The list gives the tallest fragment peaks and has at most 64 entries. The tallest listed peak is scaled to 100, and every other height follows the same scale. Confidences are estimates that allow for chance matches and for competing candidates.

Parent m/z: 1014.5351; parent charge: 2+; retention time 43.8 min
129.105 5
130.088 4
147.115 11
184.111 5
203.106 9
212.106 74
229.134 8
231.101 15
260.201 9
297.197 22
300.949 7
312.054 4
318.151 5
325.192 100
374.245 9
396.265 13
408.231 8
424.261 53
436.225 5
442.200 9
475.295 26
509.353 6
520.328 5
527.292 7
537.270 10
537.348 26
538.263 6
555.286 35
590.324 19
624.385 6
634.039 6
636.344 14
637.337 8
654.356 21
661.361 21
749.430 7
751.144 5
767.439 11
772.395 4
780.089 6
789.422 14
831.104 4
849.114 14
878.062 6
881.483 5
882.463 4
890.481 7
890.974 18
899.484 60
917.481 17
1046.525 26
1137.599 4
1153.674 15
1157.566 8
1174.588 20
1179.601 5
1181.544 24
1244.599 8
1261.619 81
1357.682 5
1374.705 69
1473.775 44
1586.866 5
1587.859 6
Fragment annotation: y(1) at 147.115; y(2) at 260.201; y(3) at 374.245; y(4) at 475.295; y(5) at 590.324; y(6) at 661.361; y(7) at 789.422; y(8) at 917.481; y(9) at 1046.525; y(10) at 1174.588; y(11) at 1261.619; y(12) at 1374.705; y(13) at 1473.775; y(14) at 1586.866; y(16)(2+) at 899.484; b(2) at 231.101; b(4) at 442.200; b(5) at 555.286; b(6) at 654.356; b(7) at 767.439; y(1)-H2O at 129.105; y(1)-NH3 at 130.088; y(7)-NH3 at 772.395; y(10)-NH3 at 1157.566; y(11)-NH3 at 1244.599; y(12)-NH3 at 1357.682; y(16)-H2O(2+) at 890.481; y(16)-NH3(2+) at 890.974; b(5)-H2O at 537.270; b(5)-NH3 at 538.263; b(6)-H2O at 636.344; b(7)-H2O at 749.430; a(2) at 203.106; a(5) at 527.292; PN-CO internal at 184.111; PN internal at 212.106; PNI internal at 325.192; PNIV internal at 424.261; PNIVL internal at 537.348; PNIVLS internal at 624.385; y(14) isotope at 1587.859
ID: TEPNIVLSQEQQADTNIK, firm, 99%
Formula: C85H142N24O33 | Calculated mass: 2027.0171 Da | Precursor mass error: +19.0 ppm | Explained intensity: 83% | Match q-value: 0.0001 | Order taken from the database: T1-E2, P3-N4

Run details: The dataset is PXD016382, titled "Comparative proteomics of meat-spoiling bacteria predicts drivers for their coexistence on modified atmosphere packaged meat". Experimental condition: material: bacterial cells; medium: meat simulation medium; time: exponential growth phase. The digestion used trypsin. Measured on Q Exactive HF-X (HCD).